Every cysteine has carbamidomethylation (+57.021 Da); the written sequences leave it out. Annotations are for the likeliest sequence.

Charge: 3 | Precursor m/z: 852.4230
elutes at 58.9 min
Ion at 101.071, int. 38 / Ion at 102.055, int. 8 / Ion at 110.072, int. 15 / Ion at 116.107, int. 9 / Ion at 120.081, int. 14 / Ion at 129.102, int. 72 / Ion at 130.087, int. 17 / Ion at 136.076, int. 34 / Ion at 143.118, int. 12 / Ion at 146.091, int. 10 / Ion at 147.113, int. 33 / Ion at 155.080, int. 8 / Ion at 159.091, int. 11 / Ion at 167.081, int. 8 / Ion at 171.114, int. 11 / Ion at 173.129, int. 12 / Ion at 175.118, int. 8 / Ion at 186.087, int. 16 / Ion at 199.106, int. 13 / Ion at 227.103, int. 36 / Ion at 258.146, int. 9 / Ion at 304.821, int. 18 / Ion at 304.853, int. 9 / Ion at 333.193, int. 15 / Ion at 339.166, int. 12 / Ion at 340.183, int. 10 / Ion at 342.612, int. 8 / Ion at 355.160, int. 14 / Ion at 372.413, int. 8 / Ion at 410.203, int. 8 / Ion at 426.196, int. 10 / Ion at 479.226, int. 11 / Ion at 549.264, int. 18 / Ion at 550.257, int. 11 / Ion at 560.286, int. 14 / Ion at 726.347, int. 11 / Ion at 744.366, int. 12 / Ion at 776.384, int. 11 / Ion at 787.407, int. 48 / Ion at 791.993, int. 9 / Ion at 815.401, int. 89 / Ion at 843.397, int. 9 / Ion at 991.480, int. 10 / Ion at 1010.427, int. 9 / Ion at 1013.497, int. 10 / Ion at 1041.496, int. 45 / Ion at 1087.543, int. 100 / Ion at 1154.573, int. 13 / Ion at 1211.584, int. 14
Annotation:
- imm. Q, 101.071
- imm. E, 102.055
- y1-H2O, 129.102
- y1-NH3, 130.087
- int. LG-CO, 143.118
- y1, 147.113
- imm. W, 159.091
- int. LG, 171.114
- int. GQ, 186.087
- int. TP, 199.106
- int. PE, 227.103
- y2, 333.193
- int. PDVN, 426.196
- y4, 549.264
- b5, 560.286
- b7-H2O, 726.347
- b7, 744.366
- y6, 776.384
- a8, 787.407
- b8, 815.401
- a10, 1013.497
- b10, 1041.496
- y9, 1087.543
- b11, 1154.573
- b12, 1211.584
ID: RQSSTPSAPELGQQPDVNISEWK via the M+1 peak (0.90)
Molecular formula: C109H172N32O39
Cleavages seen: 11 of 22
Protein's organism: Homo sapiens
Measured neutral mass: 2554.247 Da (M+1 peak)

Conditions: Derived from Homo sapiens. Sample conditions: material: liver tissue; method: LC-MS/MS, Q Exactive HF. Protein digestion was performed with trypsin. The experiment used HCD for fragmentation.